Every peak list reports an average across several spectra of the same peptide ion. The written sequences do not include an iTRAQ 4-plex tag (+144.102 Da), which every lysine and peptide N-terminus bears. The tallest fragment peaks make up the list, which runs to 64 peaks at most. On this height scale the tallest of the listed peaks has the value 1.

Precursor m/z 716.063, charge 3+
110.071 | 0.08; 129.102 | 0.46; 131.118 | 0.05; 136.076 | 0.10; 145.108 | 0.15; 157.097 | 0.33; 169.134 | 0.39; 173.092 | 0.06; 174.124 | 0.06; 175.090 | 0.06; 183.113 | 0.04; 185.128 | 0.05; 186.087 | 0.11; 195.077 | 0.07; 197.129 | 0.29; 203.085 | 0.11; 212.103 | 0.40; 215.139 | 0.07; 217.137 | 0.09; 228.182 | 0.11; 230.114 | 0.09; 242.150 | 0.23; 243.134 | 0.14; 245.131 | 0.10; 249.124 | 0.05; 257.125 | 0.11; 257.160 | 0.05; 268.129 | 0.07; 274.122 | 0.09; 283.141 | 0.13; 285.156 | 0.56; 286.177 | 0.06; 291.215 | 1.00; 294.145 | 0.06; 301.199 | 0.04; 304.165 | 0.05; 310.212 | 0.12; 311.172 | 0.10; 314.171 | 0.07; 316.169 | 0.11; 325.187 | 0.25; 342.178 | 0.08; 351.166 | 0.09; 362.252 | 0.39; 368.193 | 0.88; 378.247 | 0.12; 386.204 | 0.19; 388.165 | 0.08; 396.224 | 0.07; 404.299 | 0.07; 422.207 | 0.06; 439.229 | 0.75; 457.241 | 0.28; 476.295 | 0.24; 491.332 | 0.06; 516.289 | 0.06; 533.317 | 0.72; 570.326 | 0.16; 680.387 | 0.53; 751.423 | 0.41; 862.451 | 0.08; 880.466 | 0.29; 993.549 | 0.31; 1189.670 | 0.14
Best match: EQLLQSNPVLEAFGNAK (0.99)
Elemental formula: C90[13C]6H156N24[15N]2O29 | Monoisotopic mass: 2145.1674 Da | Intensity explained: 37% | Bonds covered: 9 of 16 | Residues the ladder does not order: E1-N7, P8-V9
Assigned peaks: 145.108 whole tag, 291.215 y1+, 310.212 int PVL, 311.172 int NPV, 314.171 int LEA, 362.252 y2+, 476.295 y3+, 516.289 y4-NH3+, 533.317 y4+, 680.387 y5+, 751.423 y6+, 862.451 y7-H2O+, 880.466 y7+, 993.549 y8+, 1189.670 y10+

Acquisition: Biological source: Plasmodium falciparum. The data were collected using HCD fragmentation.